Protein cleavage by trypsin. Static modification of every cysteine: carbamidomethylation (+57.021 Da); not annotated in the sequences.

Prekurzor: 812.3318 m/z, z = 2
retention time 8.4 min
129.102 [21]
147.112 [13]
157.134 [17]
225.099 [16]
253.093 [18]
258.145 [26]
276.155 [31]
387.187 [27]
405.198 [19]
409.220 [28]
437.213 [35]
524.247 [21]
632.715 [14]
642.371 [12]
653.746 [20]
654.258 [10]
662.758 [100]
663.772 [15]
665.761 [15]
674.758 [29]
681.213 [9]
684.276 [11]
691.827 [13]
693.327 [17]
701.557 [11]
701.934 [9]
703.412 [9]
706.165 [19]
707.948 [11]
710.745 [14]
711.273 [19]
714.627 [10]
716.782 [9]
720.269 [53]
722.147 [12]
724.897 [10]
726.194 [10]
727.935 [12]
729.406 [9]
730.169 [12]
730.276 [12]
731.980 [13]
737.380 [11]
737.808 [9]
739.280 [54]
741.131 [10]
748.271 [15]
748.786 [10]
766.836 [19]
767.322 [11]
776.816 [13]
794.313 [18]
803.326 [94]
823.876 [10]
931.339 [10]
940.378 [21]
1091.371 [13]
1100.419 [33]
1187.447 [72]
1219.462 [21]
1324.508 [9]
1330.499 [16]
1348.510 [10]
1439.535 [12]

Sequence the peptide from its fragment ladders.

The precursor, m/z 812.3318 with charge state 2+, has neutral mass 1622.649 Da.

The y series goes from the C-terminus, and its starting value is water plus a proton (19.018):
y1 147.112: +128.094 = K
y2 276.155: +129.043 = E
y3 405.198: +129.043 = E
y5 693.327: +288.129 = a gap, perhaps C(+57.02) + K
y7 940.378: +247.051 = a gap, perhaps C(+57.02) + S
y8 1100.419: +160.041 = C(+57.02)
y9 1187.447: +87.028 = S
y10 1324.508: +137.061 = H
y11 1439.535: +115.027 = D
What remains between the final y ion and the whole peptide (MH+)? 184.12 = a gap, perhaps A + L/I

b series, reading in from the N-terminus, initial value a proton (1.007):
b 437.213: +436.206 = a gap (residues unknown)
b 524.247: +87.034 = S
b 684.276: +160.029 = C(+57.02)
b 931.339: +247.063 = a gap, perhaps C(+57.02) + S
b 1091.371: +160.032 = C(+57.02)
b 1219.462: +128.091 = K
b 1348.510: +129.048 = E
From the end of the b ladder to the whole peptide (MH+, less water): 257.14 = a gap, perhaps A + W, or E + K, or R + T

The steps fix [gap 184.12]DHSC[gap 247.063]CKEEK, where a mass stands for residues that they leave open.

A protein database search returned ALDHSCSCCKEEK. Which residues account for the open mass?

Gap 184.12 -> AL (184.121)
Gap 247.063 -> SC(cam) (247.063)
Calculated mass 1622.649 Da; observed 1622.649 Da.

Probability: 99%
Peak annotations: y1-H2O+ (129.102); y1+ (147.112); a2+ (157.134); internal-HS (225.099); internal-DH (253.093); y2-H2O+ (258.145); y2+ (276.155); y3-H2O+ (387.187); y3+ (405.198); a4+ (409.220); b4+ (437.213); b5+ (524.247); y10-H2O++ (653.746); y10++ (662.758); b11++ (674.758); b6+ (684.276); y5+ (693.327); y11-H2O++ (711.273); y11++ (720.269); b12-H2O++ (730.276); b12++ (739.280); y12++ (776.816); prec-H2O++ (803.326); b8+ (931.339); y7+ (940.378); b9+ (1091.371); y8+ (1100.419); y9+ (1187.447); b10+ (1219.462); y10+ (1324.508); b11-H2O+ (1330.499); b11+ (1348.510); y11+ (1439.535)